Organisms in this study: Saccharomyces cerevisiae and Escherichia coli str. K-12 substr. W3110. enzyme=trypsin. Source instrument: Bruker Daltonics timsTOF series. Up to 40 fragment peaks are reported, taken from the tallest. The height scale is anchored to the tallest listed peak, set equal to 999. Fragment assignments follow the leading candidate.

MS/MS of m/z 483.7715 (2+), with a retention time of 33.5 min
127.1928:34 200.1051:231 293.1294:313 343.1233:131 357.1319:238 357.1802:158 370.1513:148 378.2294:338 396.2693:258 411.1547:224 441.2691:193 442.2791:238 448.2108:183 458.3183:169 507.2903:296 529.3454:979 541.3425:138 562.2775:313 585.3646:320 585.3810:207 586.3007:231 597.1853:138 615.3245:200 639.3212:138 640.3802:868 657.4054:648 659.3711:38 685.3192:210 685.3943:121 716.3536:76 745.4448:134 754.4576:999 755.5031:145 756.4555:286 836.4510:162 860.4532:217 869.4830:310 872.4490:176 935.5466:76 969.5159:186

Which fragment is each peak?
y7: 754.4576
y5: 529.3454
y6-NH3: 640.3802
y6: 657.4054
y8: 869.4830

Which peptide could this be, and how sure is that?
  PDPQALIGR	0.98

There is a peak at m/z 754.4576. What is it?
m/z 754.4576 is assigned as y7, that is, the last 7 residues (PQALIGR), charge 1+.

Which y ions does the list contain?
y5, y6, y7 and y8.

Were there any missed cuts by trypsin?
The peptide contains none.

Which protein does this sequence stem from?
Methionine--tRNA ligase (metG, Q8X7E7, Escherichia coli), residues 621 to 629.